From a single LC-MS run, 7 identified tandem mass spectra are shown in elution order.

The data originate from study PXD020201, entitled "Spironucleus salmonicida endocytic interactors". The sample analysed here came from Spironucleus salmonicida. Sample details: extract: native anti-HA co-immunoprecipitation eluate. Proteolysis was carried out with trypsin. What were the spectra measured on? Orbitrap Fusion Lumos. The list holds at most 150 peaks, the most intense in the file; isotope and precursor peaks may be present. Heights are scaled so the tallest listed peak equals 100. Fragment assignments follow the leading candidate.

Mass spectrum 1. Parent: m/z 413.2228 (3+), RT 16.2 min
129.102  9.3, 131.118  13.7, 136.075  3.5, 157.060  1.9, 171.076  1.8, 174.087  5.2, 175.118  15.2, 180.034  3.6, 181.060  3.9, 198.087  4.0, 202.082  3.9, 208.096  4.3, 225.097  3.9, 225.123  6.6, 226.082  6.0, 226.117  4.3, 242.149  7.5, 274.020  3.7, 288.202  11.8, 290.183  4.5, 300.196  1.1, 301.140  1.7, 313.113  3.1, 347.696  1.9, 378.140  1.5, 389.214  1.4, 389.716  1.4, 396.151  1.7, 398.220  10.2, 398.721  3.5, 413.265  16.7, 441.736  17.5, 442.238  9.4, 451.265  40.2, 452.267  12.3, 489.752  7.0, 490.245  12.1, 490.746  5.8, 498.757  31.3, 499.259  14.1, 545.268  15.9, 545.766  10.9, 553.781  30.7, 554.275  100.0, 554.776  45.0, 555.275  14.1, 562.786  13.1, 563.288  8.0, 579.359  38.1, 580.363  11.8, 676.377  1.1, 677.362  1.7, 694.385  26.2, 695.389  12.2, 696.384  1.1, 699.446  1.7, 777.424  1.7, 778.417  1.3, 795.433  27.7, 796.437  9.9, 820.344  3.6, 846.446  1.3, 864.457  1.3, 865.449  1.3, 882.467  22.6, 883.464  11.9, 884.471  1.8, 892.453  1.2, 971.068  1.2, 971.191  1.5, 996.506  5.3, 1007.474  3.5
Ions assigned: 175.118 y1 +R; 288.202 y2 +I; 451.265 y3 +Y; 579.359 y4 +K; 290.183 y4^2; 694.385 y5 +D; 347.696 y5^2; 795.433 y6 +T; 398.220 y6^2; 882.467 y7 +S; 441.736 y7^2; 996.506 y8 +N; 498.757 y8^2; 562.786 y9^2 +Q; 242.149 b2 +LQ; 676.377 y5-H2O; 677.362 y5-NH3; 777.424 y6-H2O; 389.214 y6-H2O^2; 864.457 y7-H2O; 489.752 y8-H2O^2; 490.245 y8-NH3^2; 553.781 y9-H2O^2; 554.275 y9-NH3^2; 225.123 b2-NH3; 174.087 NS-CO internal; 202.082 NS internal; 136.075 immonium Y; 389.716 y6-H2O^2 13C; 398.721 y6^2 13C; 442.238 y7^2 13C; 452.267 y3 13C; 490.746 y8-NH3^2 13C; 499.259 y8^2 13C; 554.776 y9-NH3^2 13C; 555.275 y9-NH3^2 13C2; 563.288 y9^2 13C; 580.363 y4 13C; 695.389 y5 13C; 796.437 y6 13C; 883.464 y7 13C; 884.471 y7 13C2
Proposed sequence: LQNSTDKYIR 0.99
Elemental formula: C53H88N16O18
Calculated monoisotopic mass: 1236.6463 Da
Explained intensity: 82%
Neutral mass: 1236.647 Da

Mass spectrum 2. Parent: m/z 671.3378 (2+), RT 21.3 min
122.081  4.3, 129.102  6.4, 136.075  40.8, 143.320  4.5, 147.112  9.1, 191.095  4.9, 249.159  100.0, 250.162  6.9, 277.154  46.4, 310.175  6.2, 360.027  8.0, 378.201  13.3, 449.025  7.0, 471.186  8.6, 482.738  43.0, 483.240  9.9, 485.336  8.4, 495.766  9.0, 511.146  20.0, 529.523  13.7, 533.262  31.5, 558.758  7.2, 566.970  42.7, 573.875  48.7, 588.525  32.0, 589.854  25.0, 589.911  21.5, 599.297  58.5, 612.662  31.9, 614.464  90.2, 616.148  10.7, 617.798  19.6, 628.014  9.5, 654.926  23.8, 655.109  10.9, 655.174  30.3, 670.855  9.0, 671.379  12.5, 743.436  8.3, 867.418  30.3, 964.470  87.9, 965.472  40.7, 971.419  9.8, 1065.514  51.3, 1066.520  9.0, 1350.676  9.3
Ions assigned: 147.112 y1 +K; 310.175 y2 +Y; 867.418 y7; 964.470 y8 +P; 482.738 y8^2; 1065.514 y9 +T; 533.262 y9^2; 277.154 b2 +YI; 378.201 b3 +T; 129.102 y1-H2O; 249.159 a2; 136.075 immonium Y; 250.162 a2 13C; 483.240 y8^2 13C; 965.472 y8 13C; 1066.520 y9 13C
Proposed sequence: YITPNNDITYK 0.99
Elemental formula: C61H92N14O20
Calculated monoisotopic mass: 1340.6612 Da
Explained intensity: 47%
Organism: Spironucleus salmonicida
Neutral mass: 1340.661 Da

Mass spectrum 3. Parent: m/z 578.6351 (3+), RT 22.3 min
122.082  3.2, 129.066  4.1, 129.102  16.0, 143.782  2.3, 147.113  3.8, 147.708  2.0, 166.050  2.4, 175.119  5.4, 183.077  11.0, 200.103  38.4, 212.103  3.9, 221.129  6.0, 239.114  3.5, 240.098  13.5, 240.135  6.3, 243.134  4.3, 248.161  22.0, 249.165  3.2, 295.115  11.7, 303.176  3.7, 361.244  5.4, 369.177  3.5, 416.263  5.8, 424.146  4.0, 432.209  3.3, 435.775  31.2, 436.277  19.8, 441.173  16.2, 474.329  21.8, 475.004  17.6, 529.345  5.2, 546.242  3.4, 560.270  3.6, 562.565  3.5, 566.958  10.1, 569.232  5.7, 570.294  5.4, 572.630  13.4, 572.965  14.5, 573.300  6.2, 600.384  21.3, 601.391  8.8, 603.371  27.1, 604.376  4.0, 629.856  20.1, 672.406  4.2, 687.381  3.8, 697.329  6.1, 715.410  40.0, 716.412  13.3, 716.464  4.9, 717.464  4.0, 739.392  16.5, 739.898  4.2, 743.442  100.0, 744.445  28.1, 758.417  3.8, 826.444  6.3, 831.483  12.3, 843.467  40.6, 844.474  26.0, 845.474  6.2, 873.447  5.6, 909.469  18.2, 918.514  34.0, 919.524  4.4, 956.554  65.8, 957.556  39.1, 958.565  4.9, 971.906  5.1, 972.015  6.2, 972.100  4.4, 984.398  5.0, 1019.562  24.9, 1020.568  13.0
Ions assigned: 147.113 y1 +K; 248.161 y2 +T; 361.244 y3 +L; 474.329 y4 +L; 603.371 y5 +E; 831.483 y7 +DI; 918.514 y8 +S; 1019.562 y9 +T; 739.392 y13^2; 129.102 y1-H2O; 239.114 b2-H2O; 240.098 b2-NH3; 441.173 b4-H2O; 569.232 b5-H2O; 697.329 b6-H2O; 572.630 p-H2O^3; 432.209 KTSD internal; 249.165 y2 13C; 572.965 p-H2O^3 13C; 573.300 p-H2O^3 13C2; 604.376 y5 13C; 739.898 y13^2 13C; 919.524 y8 13C; 1020.568 y9 13C
Proposed sequence: QQSDQKTSDIELLTK 0.99
Elemental formula: C72H124N20O29
Calculated monoisotopic mass: 1732.8843 Da
Explained intensity: 30%
Organism: Spironucleus salmonicida
Neutral mass: 1732.883 Da
Further peaks fit a co-eluting peptide: AQLQDAIIQR, charge 2, m/z 578.33; its peaks: 175.119 y1; 200.103 b2; 303.176 y2; 416.263 y3; 529.345 y4; 600.384 y5; 715.410 y6; 843.467 y7; 956.554 y8

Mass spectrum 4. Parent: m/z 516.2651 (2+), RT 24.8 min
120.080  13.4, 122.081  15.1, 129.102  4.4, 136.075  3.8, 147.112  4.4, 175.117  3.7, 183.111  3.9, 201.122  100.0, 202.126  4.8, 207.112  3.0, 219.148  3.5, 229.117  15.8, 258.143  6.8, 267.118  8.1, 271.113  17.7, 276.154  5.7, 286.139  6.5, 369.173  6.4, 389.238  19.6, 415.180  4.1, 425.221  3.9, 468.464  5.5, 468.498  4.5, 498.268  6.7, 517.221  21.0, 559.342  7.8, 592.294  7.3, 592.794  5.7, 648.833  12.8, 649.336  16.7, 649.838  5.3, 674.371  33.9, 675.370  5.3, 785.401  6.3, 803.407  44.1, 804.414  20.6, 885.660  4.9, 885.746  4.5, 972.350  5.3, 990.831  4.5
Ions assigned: 147.112 y1 +K; 276.154 y2 +E; 389.238 y3 +L; 559.342 y5 +GI; 674.371 y6 +D; 803.407 y7 +E; 229.117 b2 +DL; 129.102 y1-H2O; 258.143 y2-H2O; 785.401 y7-H2O; 201.122 a2; 286.139 DGI internal; 415.180 LEDG internal; 202.126 a2 13C; 675.370 y6 13C; 804.414 y7 13C
Proposed sequence: DLEDGILEK 0.99
Elemental formula: C44H74N10O18
Calculated monoisotopic mass: 1030.5183 Da
Explained intensity: 61%
Organism: Spironucleus salmonicida
Neutral mass: 1030.516 Da

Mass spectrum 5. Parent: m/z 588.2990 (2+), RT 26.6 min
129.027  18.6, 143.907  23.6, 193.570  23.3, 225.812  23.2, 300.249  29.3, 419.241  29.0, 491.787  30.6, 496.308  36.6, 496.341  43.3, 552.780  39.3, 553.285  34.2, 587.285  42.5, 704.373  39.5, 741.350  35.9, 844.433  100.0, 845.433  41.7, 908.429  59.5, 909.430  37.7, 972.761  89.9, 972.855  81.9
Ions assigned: 419.241 y3 +MLR; 704.373 y6 +IGD; 908.429 y8 +GM[+15.9949]; 552.780 y10^2 +PV; 844.433 y8-CH4SO; 553.285 y10^2 13C; 845.433 y8-CH4SO 13C; 909.430 y8 13C
Proposed sequence: APVGM[+15.9949]IGDMLR 0.90
Elemental formula: C49H86N14O15S2
Calculated monoisotopic mass: 1174.5839 Da
Explained intensity: 44%
Organism: Spironucleus salmonicida
Neutral mass: 1174.583 Da

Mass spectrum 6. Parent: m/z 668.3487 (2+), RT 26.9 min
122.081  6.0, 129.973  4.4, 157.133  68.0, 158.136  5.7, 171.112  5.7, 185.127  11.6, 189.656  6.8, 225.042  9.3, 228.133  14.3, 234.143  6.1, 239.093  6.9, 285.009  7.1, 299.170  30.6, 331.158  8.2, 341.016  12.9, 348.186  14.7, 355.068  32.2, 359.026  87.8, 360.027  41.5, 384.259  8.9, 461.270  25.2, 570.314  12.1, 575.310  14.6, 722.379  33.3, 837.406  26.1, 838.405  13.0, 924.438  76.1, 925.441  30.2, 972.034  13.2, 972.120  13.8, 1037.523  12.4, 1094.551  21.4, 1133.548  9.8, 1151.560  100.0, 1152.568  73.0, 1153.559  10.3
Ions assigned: 234.143 y2 +SK; 348.186 y3 +N; 461.270 y4 +I; 575.310 y5 +N; 722.379 y6 +F; 837.406 y7 +D; 924.438 y8 +S; 1037.523 y9 +L; 1094.551 y10 +G; 1151.560 y11 +G; 185.127 b2 +AI; 299.170 b4 +GG; 331.158 y3-NH3; 1133.548 y11-H2O; 157.133 a2; 171.112 IG internal; 228.133 NI internal; 158.136 a2 13C; 838.405 y7 13C; 925.441 y8 13C; 1152.568 y11 13C
Proposed sequence: AIGGLSDFNINSK 0.99
Elemental formula: C58H94N16O20
Calculated monoisotopic mass: 1334.6830 Da
Explained intensity: 69%
Organism: Spironucleus salmonicida
Neutral mass: 1334.683 Da

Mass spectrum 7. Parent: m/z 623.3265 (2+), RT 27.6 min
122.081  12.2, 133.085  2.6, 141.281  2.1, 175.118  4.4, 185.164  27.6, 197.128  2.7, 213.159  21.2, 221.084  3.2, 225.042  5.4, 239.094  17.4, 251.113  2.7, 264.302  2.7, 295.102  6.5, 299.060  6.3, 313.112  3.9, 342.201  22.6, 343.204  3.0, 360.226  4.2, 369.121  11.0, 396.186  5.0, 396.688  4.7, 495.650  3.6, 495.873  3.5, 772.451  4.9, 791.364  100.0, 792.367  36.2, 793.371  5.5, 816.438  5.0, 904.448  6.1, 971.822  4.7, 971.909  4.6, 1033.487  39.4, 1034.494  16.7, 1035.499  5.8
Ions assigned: 175.118 y1 +R; 791.364 y6; 396.186 y6^2; 904.448 y7 +I; 1033.487 y8 +E; 213.159 b2 +LV; 342.201 b3 +E; 185.164 a2; 343.204 b3 13C; 396.688 y6^2 13C; 792.367 y6 13C; 793.371 y6 13C2; 1034.494 y8 13C; 1035.499 y8 13C2
Proposed sequence: LVEIPQFEDR 0.90
Elemental formula: C56H88N14O18
Calculated monoisotopic mass: 1244.6401 Da
Explained intensity: 73%
Organism: Spironucleus salmonicida
Neutral mass: 1244.638 Da